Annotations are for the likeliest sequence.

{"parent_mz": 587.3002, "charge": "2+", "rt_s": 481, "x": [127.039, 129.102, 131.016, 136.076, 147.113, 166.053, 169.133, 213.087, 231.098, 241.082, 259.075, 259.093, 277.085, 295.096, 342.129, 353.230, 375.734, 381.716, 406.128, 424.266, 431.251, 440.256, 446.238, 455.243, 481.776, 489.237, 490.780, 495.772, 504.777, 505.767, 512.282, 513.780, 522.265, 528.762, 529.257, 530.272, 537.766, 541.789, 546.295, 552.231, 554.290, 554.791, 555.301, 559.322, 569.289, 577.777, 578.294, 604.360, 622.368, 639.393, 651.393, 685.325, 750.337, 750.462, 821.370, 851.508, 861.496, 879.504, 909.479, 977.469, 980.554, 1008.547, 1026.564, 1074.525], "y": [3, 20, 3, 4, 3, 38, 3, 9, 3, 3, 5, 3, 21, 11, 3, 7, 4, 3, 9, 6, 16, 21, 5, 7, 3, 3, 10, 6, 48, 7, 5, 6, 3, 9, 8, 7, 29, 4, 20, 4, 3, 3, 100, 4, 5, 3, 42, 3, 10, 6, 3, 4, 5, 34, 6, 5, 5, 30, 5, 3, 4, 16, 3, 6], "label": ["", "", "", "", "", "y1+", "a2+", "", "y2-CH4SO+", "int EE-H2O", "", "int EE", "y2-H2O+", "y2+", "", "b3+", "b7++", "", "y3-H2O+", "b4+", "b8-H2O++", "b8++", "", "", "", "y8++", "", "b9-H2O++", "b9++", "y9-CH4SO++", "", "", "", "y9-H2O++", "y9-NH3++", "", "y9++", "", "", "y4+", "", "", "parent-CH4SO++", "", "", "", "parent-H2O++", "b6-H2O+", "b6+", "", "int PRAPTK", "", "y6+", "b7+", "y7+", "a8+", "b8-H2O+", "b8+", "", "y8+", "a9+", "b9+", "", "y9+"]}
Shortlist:
* VPRAPTKEEM[+15.9949] 99%
Mods: oxidation on M10 | Calculated mass: 1172.5860 Da | Error: -0.1 ppm | Share of listed intensity explained: 77% | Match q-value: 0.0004 | Protein's organism: Homo sapiens | Precursor neutral mass: 1172.586 Da

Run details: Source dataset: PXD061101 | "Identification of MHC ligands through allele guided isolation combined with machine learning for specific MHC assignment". This sample is of Homo sapiens origin. Recorded for this sample: strain: LP-1; material: cell line MHC class I immunopeptides; extract: 20% acetonitrile C18 elution. Digestion protocol: none (no protease). Measured on Q Exactive (HCD).